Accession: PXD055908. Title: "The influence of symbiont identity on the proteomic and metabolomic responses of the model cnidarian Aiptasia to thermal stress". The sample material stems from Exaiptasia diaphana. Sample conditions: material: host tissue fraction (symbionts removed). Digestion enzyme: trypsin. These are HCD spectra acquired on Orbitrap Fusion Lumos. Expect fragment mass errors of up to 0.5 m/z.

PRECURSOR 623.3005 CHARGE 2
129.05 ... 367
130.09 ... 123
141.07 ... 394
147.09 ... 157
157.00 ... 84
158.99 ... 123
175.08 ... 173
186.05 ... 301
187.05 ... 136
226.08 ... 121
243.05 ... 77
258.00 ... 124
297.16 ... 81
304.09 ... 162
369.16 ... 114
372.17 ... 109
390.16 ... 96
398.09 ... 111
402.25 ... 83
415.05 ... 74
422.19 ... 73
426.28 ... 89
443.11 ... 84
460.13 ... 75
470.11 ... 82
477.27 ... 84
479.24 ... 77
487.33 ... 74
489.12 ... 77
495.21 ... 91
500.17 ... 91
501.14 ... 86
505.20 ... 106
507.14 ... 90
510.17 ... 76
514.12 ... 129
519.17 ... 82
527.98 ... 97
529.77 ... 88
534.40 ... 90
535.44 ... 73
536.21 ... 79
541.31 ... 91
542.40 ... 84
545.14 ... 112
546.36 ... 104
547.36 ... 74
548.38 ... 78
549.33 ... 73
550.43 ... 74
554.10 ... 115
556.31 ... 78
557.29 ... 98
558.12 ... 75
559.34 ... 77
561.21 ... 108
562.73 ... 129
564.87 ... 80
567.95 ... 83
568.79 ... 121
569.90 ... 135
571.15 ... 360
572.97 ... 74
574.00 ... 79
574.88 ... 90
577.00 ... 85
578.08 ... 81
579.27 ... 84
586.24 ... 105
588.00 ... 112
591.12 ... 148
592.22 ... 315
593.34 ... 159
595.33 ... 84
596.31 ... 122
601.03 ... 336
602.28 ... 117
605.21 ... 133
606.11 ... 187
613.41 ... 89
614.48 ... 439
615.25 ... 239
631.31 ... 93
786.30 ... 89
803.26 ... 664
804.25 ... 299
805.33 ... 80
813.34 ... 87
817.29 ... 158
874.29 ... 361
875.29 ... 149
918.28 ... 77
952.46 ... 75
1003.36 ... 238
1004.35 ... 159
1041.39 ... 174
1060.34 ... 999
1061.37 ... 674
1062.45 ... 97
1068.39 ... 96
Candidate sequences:
1. [Carbamidomethyl]-KGEAPC[Carbamidomethyl]LEER: 70%
2. K[Carbamidomethyl]GEAPC[Carbamidomethyl]LEER: 15%
Precursor neutral mass: 1244.586 Da
What each peak is, taking the likeliest candidate:
157.00,y1-H2O
175.08,y1
186.05,b1
226.08,b2-NH3
243.05,b2
304.09,y2
372.17,b3
402.25,y6²⁺
443.11,b4
536.21,b9²⁺
614.48,precursor-H2O²⁺
786.30,y6-NH3
803.26,y6
804.25,y6+i
813.34,b7
874.29,y7
875.29,y7+i
1003.36,y8
1004.35,y8+i
1060.34,y9
1061.37,y9+i